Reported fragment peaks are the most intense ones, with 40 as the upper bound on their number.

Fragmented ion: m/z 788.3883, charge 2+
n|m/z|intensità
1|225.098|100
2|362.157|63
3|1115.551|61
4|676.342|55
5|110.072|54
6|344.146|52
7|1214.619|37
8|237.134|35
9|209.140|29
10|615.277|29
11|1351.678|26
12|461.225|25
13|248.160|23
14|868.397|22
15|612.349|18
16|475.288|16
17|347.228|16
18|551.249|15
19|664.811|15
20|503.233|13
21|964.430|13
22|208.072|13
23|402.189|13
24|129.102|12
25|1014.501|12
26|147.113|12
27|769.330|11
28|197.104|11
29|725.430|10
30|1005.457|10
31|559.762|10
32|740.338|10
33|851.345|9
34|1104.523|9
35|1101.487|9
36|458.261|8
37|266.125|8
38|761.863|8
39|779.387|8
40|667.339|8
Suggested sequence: SHHVTC(cam)ELHQVTK
Probability: 99%
Formula: C66H106N22O21S
Calculated monoisotopic mass: 1574.7624 Da
Error: -0.2 ppm
Bond coverage: 10 of 12
Observed mass: 1574.762 Da
Residues whose order the peaks leave open: S1-H2, C6-E7
Ions assigned: 110.072 is imm H; 129.102 is y1-H2O; 147.113 is y1; 197.104 is a2; 209.140 is HV-CO internal; 225.098 is b2; 237.134 is HV internal; 248.160 is y2; 266.125 is HQ internal; 344.146 is b3-H2O; 347.228 is y3; 362.157 is b3; 458.261 is y4-NH3; 461.225 is b4; 475.288 is y4; 551.249 is b9²⁺; 612.349 is y5; 615.277 is b10²⁺; 664.811 is b11²⁺; 667.339 is y11-H2O²⁺; 676.342 is y11²⁺; 725.430 is y6; 779.387 is precursor-H2O²⁺; 851.345 is b7; 964.430 is b8; 1014.501 is y8; 1101.487 is b9; 1115.551 is y9; 1214.619 is y10; 1351.678 is y11

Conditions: The study covers Homo sapiens and Mus musculus. The study profiles the proteome of exosomes and exomeres from cancer cell lines, tissue explants, plasma and other bodily fluids to find pan-exosome markers and cancer-specific exosomal protein biomarkers. Digest: trypsin. For these spectra the fragmentation method was HCD.